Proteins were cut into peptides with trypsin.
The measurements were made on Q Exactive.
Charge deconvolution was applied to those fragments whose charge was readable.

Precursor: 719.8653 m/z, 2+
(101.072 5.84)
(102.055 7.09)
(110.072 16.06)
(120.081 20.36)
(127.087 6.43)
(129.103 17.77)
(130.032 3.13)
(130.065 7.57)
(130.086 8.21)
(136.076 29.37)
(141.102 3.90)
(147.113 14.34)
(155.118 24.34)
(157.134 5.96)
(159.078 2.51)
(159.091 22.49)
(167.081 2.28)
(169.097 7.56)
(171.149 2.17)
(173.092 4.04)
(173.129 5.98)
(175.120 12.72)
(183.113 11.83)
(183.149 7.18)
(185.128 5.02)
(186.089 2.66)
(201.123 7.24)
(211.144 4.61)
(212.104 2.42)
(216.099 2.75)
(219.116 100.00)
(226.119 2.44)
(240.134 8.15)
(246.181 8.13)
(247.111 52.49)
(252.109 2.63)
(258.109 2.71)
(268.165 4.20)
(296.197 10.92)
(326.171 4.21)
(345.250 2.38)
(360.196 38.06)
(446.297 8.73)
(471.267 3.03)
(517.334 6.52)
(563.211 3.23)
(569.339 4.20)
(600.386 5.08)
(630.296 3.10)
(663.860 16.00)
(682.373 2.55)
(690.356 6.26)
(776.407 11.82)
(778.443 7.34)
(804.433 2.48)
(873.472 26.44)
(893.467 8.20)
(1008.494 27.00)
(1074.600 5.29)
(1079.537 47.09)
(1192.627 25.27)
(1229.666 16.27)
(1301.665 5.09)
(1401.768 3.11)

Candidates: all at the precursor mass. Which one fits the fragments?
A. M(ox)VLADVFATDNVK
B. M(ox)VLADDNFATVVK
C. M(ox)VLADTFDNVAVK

Option B, M(ox)VLADDNFATVVK. Series b and y, matched ions: 8 for A, 12 for B and 8 for C.

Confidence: 0.99
Ions assigned:
ion	m/z
F immonium	120.08
y1-H2O	129.10
y1-NH3	130.09
y1	147.11
internal LA-CO	157.13
internal AT	173.09
internal TV-CO	173.13
b2-CH4SO	183.11
internal LA	185.13
internal TV	201.12
a2	219.12
y2	246.18
b2	247.11
b3-CH4SO	296.20
y3	345.25
b3	360.20
y4	446.30
y5	517.33
y7	778.44
y8	893.47
y9	1008.49
y10	1079.54
y11	1192.63